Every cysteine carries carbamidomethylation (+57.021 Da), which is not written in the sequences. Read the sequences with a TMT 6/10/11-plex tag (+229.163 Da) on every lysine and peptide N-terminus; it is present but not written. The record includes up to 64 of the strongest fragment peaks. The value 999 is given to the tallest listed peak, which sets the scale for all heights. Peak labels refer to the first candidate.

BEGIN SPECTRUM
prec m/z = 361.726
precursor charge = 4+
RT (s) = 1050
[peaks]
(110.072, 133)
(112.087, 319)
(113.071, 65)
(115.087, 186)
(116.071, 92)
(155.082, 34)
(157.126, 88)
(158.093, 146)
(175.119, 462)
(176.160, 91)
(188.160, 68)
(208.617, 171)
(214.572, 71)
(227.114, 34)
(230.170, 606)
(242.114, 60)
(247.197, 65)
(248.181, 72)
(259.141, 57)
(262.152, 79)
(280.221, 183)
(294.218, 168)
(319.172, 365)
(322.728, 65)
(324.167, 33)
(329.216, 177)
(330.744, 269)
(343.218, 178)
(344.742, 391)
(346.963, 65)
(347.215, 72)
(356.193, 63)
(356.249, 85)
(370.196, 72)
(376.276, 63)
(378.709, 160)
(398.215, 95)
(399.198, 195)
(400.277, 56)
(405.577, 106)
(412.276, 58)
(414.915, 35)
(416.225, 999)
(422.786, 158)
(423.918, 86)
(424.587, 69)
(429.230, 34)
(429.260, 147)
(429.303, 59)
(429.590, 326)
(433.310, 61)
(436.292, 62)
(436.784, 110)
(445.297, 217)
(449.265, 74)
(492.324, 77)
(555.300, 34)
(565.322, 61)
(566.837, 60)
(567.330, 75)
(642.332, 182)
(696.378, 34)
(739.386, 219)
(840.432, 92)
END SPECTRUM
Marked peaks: 175.119 y1+, 262.152 y2+, 319.172 y3+, 416.225 y4+, 208.617 y4++, 378.709 y7++, 429.230 y8++, 294.218 b1++, 344.742 b2++, 436.784 b4++, 158.093 y1-NH3+, 398.215 y4-H2O+, 399.198 y4-NH3+, 555.300 y5-NH3+, 642.332 y6-NH3+, 739.386 y7-NH3+, 370.196 y7-NH3++, 840.432 y8-NH3+, 155.082 PG internal, 242.114 PGS internal, 112.087 imm R-NH3, 230.170 intact tag
Top candidate: KTPSRPGSR
Match confidence: 99%
Intensity explained: 55% | Backbone bonds with an ion: 7 of 8 | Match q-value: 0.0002 | Protein's organism: Mus musculus | Measured neutral mass: 1442.875 Da | Order not fixed by the main ion series: P3-S4

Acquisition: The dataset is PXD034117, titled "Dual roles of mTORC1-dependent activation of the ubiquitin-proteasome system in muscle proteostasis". The sample derives from Mus musculus. Proteins were cut into peptides with trypsin. Mass spectrometer: Q Exactive HF.